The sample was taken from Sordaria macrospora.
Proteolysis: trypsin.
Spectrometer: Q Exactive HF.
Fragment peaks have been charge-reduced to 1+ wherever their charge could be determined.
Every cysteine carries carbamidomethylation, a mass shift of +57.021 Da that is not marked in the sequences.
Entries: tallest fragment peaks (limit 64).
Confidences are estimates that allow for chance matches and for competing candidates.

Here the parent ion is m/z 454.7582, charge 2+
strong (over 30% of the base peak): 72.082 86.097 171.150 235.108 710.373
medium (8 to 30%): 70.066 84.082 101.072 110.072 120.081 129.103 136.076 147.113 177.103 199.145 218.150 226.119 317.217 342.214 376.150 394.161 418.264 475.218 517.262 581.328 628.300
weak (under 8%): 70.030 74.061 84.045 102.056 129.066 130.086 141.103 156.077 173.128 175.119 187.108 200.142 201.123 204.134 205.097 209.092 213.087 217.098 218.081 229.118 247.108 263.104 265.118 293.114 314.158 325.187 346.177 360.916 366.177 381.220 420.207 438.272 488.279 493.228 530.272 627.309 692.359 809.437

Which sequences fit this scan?
VVEYTVAK - firm, 99%

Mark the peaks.
72.08: immonium V
74.06: immonium T
84.05: immonium E-H2O
84.08: immonium K-NH3
102.06: immonium E
129.10: y1-H2O
130.09: y1-NH3
136.08: immonium Y
147.11: y1
171.15: a2
199.15: b2
201.12: y2-NH3
218.15: y2
229.12: int VE
247.11: int YT-H2O
265.12: int YT
293.11: int EY
317.22: y3
376.15: int EYT-H2O
394.16: int EYT
418.26: y4
493.23: int VEYT
581.33: y5
692.36: y6-H2O
710.37: y6
809.44: y7

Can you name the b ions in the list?
b2.

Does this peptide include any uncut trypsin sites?
None.

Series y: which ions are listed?
y1, y2, y3, y4, y5, y6 and y7.